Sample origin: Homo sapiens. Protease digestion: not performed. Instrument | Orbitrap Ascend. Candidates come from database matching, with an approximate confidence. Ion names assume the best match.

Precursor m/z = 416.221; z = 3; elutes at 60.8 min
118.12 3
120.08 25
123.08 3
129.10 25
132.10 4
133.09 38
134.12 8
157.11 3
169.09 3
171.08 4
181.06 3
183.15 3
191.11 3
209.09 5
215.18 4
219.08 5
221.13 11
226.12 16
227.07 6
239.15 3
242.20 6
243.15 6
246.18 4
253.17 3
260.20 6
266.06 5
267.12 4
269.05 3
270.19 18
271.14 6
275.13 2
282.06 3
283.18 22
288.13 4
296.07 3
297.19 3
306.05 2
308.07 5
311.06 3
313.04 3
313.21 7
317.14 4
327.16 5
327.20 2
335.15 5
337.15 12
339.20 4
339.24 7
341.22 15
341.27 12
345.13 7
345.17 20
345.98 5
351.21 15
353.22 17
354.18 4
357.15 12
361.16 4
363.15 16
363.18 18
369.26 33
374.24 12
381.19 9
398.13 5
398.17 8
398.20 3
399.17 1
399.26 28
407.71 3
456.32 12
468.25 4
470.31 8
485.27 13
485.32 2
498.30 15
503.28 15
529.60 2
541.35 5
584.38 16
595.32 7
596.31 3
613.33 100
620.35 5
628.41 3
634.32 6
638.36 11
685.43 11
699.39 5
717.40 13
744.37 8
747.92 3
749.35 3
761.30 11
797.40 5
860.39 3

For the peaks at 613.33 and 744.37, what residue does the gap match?
Here the gap is 131.04, a match for methionine (M) with its residue mass of 131.04.

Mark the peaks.
132.10 = y1 +I, 260.20 = y2 +K, 374.24 = y3 +N, 503.28 = y4 +E, 634.32 = y5 +M, 749.35 = y6 +D, 270.19 = b2 +RL, 369.26 = b3 +V, 498.30 = b4 +E, 613.33 = b5 +D, 744.37 = b6 +M, 485.27 = y4-H2O, 860.39 = y7-H2O, 253.17 = b2-NH3, 595.32 = b5-H2O, 596.31 = b5-NH3, 242.20 = a2, 341.27 = a3, 470.31 = a4

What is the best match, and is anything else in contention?
#1 RLVEDMENKI (confidence 0.99)